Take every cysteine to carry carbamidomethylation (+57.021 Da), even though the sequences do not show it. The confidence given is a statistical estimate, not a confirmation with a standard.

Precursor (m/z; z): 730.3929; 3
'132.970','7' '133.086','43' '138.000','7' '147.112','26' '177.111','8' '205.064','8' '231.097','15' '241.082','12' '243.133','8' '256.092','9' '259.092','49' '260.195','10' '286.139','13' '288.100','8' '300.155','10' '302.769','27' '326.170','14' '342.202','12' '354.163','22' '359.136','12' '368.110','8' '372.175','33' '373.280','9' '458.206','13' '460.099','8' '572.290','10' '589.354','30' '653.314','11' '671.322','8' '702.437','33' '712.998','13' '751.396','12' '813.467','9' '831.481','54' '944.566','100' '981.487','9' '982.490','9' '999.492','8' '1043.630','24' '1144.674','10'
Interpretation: EEILDAVAGM(+15.99)TVLELSELIK
Confidence: 99%
Close rivals: nothing close
PTMs: oxidation on M10 | Elemental formula: C96H165N21O34S | Calculated mass: 2188.1549 Da | Error: +0.9 ppm | Share of listed intensity explained: 72% | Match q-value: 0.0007 | Precursor neutral mass: 2188.157 Da | Stretches of unproven order: L4-A6, V7-M10, S16-E17
Ions assigned:
'132.970','7'(n/a) '133.086','43'(n/a) '138.000','7'(n/a) '147.112','26'(y1) '177.111','8'(n/a) '205.064','8'(internal GM(+15.99)) '231.097','15'(a2) '241.082','12'(b2-H2O) '243.133','8'(internal EI) '256.092','9'(n/a) '259.092','49'(b2) '260.195','10'(y2) '286.139','13'(internal DAV) '288.100','8'(n/a) '300.155','10'(internal LDA) '302.769','27'(n/a) '326.170','14'(n/a) '342.202','12'(internal ILD) '354.163','22'(b3-H2O) '359.136','12'(n/a) '368.110','8'(n/a) '372.175','33'(b3) '373.280','9'(y3) '458.206','13'(n/a) '460.099','8'(n/a) '572.290','10'(n/a) '589.354','30'(y5) '653.314','11'(b6-H2O) '671.322','8'(b6) '702.437','33'(y6) '712.998','13'(n/a) '751.396','12'(n/a) '813.467','9'(y7-H2O) '831.481','54'(y7) '944.566','100'(y8) '981.487','9'(b10-CH4SO) '982.490','9'(b10-CH4SO 13C) '999.492','8'(n/a) '1043.630','24'(y9) '1144.674','10'(y10)

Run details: Digest: trypsin. Run on Q Exactive.